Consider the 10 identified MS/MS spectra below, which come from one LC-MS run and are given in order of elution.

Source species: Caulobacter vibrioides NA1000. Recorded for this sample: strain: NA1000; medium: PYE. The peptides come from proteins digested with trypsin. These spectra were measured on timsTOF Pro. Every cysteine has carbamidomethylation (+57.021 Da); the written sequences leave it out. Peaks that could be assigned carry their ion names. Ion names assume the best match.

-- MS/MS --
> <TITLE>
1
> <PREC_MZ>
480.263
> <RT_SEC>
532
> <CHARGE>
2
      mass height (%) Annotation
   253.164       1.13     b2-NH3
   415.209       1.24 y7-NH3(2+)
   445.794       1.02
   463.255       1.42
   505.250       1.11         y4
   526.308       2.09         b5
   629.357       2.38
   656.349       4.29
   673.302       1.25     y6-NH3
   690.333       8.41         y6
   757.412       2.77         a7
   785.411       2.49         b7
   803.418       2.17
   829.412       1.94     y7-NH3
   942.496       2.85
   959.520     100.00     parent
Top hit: LRGQAMQR (strong, 90%)

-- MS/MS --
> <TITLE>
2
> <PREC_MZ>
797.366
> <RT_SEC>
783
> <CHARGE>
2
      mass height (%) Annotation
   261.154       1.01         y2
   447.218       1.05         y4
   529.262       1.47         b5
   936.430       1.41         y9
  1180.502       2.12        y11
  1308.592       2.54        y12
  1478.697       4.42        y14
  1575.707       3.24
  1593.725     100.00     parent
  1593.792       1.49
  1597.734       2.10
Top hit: DGLKDESSSEVADNK (strong, 90%)

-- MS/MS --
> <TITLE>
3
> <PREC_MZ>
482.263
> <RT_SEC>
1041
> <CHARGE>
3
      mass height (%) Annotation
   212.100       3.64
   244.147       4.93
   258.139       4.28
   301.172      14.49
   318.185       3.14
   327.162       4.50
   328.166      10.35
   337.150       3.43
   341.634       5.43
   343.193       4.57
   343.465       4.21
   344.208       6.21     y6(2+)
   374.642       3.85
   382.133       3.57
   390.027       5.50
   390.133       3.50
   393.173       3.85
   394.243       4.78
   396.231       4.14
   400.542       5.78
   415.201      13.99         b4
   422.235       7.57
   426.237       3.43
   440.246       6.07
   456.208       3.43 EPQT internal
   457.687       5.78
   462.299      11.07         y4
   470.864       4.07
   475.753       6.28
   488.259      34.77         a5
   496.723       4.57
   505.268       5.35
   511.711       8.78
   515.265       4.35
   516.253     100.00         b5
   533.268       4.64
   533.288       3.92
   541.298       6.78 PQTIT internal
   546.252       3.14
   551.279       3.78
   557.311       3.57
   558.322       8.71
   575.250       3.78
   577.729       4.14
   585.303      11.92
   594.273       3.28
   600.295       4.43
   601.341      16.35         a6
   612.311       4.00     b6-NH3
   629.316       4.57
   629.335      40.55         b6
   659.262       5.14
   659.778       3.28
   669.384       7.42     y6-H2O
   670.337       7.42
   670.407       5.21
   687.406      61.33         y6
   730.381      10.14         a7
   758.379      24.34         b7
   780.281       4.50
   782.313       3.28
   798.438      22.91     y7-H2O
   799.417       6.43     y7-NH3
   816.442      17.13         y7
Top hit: SRGNTIEPQTITK (strong, 90%)

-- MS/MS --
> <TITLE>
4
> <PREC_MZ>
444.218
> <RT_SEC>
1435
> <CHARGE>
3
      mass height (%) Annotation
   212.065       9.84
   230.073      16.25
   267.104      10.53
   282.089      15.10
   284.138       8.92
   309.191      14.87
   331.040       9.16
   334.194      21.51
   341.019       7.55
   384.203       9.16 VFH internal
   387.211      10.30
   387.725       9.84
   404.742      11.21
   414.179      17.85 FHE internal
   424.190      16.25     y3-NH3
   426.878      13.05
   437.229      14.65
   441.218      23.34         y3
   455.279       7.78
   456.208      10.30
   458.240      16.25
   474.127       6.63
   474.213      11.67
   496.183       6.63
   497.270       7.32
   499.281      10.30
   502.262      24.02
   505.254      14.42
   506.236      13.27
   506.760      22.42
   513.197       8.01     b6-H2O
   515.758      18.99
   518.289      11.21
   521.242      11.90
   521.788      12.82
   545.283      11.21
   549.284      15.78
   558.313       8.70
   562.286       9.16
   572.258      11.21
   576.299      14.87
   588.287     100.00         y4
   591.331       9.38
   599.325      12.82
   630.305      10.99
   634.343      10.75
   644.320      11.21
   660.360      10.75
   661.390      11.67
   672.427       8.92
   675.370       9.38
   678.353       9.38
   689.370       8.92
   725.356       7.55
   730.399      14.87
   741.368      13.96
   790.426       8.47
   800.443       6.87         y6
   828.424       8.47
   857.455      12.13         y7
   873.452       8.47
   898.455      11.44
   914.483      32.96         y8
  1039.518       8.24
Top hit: EATDGGLVFHER (strong, 90%)

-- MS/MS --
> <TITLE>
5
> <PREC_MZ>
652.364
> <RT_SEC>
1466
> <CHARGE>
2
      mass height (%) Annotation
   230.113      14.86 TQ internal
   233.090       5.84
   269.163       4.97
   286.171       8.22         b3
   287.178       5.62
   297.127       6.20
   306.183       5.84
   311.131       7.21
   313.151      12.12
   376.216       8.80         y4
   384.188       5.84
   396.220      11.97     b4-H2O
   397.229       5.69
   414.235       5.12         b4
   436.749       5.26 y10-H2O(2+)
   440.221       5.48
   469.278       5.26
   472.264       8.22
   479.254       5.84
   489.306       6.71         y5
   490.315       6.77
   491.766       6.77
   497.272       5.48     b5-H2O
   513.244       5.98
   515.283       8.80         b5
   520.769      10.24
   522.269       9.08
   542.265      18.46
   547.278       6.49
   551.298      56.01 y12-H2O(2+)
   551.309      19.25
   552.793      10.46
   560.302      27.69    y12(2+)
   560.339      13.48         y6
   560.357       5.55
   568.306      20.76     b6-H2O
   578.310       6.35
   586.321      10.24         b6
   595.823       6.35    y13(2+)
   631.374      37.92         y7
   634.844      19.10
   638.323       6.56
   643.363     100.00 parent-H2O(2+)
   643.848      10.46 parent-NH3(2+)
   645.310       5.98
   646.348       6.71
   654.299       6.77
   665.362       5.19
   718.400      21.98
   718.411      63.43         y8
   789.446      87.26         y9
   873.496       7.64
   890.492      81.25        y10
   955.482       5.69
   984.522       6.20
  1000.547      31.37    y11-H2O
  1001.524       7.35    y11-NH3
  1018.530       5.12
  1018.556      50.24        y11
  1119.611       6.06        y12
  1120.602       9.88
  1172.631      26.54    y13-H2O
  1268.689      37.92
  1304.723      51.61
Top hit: LATQTASAALASAK (very strong, 99%)

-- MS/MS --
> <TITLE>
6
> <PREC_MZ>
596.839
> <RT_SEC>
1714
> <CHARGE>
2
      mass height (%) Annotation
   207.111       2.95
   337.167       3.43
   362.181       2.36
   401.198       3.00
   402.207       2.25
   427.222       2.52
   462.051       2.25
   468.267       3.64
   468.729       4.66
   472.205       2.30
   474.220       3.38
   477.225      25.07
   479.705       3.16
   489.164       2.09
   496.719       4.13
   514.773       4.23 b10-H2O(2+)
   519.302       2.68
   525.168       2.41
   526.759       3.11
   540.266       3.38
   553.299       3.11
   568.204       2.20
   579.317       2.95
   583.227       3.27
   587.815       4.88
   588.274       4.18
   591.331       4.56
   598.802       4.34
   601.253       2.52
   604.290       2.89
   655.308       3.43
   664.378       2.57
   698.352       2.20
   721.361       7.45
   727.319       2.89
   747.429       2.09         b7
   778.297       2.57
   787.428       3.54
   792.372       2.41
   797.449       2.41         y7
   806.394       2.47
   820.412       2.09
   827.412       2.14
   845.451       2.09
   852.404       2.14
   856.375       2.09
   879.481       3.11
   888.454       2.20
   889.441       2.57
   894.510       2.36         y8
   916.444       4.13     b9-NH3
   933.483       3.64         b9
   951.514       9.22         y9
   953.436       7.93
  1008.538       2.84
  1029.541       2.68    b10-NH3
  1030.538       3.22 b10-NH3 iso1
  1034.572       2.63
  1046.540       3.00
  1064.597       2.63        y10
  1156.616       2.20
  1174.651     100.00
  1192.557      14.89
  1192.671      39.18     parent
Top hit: QLGPHTLDALK (strong, 90%)

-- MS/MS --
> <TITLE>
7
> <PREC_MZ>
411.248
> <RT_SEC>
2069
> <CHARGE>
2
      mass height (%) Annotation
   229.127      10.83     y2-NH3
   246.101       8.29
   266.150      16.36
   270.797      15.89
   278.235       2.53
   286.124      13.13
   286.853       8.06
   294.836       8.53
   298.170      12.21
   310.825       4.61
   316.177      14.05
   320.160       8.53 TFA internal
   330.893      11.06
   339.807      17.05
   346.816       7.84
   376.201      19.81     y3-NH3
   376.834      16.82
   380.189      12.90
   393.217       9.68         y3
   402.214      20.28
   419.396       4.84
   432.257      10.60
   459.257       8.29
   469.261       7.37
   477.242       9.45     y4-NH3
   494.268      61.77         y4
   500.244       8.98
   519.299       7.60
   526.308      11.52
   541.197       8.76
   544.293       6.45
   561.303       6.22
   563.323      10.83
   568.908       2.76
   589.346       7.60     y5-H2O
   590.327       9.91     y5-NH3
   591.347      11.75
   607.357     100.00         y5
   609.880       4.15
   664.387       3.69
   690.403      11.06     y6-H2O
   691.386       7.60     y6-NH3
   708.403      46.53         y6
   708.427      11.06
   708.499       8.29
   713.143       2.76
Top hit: LTLTFAR (very strong, 99%)

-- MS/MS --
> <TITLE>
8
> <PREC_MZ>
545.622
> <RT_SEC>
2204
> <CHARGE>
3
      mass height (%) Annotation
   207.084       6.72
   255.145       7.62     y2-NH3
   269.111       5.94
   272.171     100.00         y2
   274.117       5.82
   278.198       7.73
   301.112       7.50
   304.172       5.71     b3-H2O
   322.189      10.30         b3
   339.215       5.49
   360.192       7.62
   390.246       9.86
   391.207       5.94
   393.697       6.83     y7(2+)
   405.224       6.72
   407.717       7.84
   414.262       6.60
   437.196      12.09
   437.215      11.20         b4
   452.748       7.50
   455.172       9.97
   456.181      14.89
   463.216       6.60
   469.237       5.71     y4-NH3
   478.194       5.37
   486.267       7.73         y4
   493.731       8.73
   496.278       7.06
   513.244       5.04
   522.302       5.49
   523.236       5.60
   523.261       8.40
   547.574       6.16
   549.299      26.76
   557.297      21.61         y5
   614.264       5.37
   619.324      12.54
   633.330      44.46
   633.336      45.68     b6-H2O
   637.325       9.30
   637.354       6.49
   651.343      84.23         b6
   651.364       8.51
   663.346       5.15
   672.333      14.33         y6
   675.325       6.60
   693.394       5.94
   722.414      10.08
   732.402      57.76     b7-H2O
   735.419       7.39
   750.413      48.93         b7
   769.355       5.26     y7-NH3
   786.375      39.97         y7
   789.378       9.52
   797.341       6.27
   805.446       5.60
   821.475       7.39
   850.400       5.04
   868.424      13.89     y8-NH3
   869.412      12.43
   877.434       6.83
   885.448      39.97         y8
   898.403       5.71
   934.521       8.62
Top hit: HALDLTVVNDAVDPR (very strong, 99%)

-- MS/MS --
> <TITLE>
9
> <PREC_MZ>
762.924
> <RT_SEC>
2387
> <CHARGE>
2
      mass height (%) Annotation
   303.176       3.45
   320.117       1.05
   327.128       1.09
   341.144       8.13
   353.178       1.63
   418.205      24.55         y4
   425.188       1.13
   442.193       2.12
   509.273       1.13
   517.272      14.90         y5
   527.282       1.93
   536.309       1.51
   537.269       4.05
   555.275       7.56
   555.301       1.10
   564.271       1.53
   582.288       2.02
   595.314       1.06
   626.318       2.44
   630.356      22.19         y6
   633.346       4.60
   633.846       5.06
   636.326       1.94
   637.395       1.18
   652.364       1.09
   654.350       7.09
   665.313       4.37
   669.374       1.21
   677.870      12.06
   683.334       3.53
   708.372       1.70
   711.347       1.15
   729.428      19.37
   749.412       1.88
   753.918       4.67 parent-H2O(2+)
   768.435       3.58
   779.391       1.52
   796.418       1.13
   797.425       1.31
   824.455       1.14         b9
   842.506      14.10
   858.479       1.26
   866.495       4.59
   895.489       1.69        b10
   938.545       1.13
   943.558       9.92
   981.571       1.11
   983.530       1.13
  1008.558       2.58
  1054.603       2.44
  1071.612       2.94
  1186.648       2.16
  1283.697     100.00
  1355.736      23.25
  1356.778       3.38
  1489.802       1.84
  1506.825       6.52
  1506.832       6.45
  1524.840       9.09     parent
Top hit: ALAAGPETLALVGGER (strong, 90%)
Likely interfering peptide: GLAPDQTLVLVNGAR [z=2] - y3 303.176, b6 582.288, b7 683.334, b8 796.418

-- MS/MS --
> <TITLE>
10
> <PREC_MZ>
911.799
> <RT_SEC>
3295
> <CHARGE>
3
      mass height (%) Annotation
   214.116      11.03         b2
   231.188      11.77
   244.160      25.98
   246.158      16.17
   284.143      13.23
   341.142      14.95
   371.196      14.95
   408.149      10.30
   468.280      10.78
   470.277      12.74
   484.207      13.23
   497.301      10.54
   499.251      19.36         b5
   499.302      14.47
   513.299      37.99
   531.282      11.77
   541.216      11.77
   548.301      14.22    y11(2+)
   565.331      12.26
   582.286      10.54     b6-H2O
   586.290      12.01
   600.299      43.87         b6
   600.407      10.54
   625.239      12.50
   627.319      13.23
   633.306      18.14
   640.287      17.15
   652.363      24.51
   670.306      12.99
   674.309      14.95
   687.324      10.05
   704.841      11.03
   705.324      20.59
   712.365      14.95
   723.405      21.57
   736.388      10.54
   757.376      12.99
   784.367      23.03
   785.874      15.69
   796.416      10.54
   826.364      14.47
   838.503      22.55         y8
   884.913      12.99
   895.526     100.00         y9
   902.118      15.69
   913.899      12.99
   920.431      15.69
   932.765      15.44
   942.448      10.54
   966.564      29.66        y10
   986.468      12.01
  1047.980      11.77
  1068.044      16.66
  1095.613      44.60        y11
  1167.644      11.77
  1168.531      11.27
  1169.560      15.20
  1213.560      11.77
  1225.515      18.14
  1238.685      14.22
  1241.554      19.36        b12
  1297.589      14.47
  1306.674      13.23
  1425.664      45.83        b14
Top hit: VNGLDTPWGADDLAAAAEAGPDAVLVPK (strong, 90%)